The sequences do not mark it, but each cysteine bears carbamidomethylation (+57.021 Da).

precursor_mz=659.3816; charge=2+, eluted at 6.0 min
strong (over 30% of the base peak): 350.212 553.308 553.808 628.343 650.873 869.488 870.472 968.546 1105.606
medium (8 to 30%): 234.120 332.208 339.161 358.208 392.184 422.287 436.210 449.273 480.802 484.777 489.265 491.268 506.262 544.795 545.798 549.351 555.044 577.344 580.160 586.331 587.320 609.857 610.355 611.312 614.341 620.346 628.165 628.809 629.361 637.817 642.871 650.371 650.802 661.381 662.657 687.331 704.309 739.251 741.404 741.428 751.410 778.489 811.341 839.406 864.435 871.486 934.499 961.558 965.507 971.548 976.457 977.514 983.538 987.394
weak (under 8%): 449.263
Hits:
1) VLHVQLNRPNK - almost certain, 99%
Intensity explained: 56%; Cleavages seen: 8 of 10; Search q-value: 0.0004; Termini: one end was not made by the enzyme; Order not fixed by the main ion series: N7-R8, P9-N10
Marked peaks: 332.208 b(3)-H2O, 350.212 b(3), 358.208 y(3), 449.273 b(4), 484.777 y(8)²⁺, 544.795 y(9)-NH3²⁺, 553.308 y(9)²⁺, 553.808 y(9)²⁺ M+1, 577.344 b(5), 586.331 b(10)²⁺, 609.857 y(10)²⁺, 610.355 y(10)²⁺ M+1, 611.312 y(5)-NH3, 628.343 y(5), 650.371 parent-H2O²⁺, 650.873 parent-NH3²⁺, 741.428 y(6), 869.488 y(7), 968.546 y(8), 1105.606 y(9)

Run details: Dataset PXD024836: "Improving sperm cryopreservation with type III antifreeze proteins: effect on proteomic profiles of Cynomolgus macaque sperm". The sample was digested using trypsin. Which instrument? timsTOF Pro.